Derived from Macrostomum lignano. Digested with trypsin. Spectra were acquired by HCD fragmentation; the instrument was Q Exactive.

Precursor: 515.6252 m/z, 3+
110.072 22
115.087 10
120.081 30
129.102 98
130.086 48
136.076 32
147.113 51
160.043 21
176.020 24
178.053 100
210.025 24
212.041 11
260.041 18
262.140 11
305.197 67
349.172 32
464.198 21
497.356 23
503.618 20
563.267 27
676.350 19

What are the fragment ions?
y1 = 147.11, y2 = 262.14, y3 = 349.17, y4 = 464.20, y5 = 563.27, y6 = 676.35, b4 = 497.36, y1-H2O = 129.10, y1-NH3 = 130.09

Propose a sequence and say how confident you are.
IRVKPSSTLVDSDK
Certainty: 99%
Runners-up: -

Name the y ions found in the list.
y1, y2, y3, y4, y5 and y6.

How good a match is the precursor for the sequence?
m/z calculated: 515.6263. Resulting error: -2.1 ppm.